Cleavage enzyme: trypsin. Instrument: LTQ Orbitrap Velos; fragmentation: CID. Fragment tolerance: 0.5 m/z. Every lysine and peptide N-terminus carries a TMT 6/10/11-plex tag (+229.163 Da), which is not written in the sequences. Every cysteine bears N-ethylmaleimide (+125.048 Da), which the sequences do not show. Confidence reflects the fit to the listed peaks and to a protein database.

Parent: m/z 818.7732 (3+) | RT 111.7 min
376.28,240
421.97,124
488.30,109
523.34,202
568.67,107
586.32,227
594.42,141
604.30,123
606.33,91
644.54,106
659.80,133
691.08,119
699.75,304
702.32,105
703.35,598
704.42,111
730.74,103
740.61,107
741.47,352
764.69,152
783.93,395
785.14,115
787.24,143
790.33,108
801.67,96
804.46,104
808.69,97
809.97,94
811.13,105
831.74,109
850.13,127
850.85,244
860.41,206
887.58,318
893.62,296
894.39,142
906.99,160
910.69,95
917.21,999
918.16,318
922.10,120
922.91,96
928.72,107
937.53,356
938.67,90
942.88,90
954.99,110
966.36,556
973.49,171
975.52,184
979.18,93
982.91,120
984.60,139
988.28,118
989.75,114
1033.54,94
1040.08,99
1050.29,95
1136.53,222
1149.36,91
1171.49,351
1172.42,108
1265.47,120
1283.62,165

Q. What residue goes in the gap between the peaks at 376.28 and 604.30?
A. The gap amounts to 228.02; the matching residue is cysteine (C) with N-ethylmaleimide at residue mass 228.06.

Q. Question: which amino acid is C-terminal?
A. Lysine, K.

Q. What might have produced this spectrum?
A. DIPFSAIYFPVYAHCK
Certainty: 95%

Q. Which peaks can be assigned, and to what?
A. 376.28 y1, 604.30 y2, 975.52 y5, 488.30 y5^2, 1171.49 y7, 659.80 y8^2, 702.32 b4, 860.41 b6, 973.49 b7, 1136.53 b8, 568.67 b8^2, 1283.62 b9, 691.08 b10^2, 740.61 b11^2, 1040.08 b15^2, 917.21 b14-H2O^2, 586.32 y7^2 or y2-H2O, 741.47 y9^2 or y3, 1172.42 y7 isotope

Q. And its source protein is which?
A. Electrogenic aspartate/glutamate antiporter SLC25A12, mitochondrial (Slc25a12, Q8BH59), residues 491 to 506.

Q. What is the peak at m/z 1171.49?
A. The peak at m/z 1171.49 is the ion y7, which here means the last 7 residues (PVYAHCK), charge 1+.

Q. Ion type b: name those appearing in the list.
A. b4, b6, b7, b8, b9, b10, b11 and b15.

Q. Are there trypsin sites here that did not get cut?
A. No site was missed.